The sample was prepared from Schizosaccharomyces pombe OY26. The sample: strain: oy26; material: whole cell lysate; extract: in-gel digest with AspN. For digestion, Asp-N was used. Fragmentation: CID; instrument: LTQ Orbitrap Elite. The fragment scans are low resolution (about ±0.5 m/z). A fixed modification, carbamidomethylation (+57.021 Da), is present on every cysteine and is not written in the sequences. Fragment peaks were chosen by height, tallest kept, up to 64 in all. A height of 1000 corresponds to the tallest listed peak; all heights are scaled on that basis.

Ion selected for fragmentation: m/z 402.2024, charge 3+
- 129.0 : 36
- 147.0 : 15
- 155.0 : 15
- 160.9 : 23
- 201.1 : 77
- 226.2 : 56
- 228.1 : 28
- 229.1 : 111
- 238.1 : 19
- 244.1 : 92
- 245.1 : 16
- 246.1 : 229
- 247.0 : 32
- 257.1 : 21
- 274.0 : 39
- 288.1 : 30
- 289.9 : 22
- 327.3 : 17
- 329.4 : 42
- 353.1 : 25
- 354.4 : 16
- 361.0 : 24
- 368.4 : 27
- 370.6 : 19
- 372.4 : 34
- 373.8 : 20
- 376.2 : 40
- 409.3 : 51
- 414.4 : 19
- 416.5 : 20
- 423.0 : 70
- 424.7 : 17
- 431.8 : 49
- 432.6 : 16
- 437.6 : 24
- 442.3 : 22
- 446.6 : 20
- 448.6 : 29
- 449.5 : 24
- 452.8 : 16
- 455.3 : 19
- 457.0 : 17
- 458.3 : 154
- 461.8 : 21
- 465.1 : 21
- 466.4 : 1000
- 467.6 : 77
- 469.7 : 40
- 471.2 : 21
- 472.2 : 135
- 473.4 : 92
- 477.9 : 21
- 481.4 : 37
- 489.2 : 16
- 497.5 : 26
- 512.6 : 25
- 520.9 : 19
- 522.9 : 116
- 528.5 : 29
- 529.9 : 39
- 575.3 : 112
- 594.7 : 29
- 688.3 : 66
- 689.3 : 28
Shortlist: {"CINCSRAVPK": "99%"}
Cleavages seen: 4 of 9
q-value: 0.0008
Residues the ladder does not order: C4-V8, P9-K10
Identified fragments: y2 at 244.1, y7++ at 409.3, y8++ at 466.4, y9++ at 522.9, b2 at 274.0, b8-H2O++ at 472.2, a2 at 246.1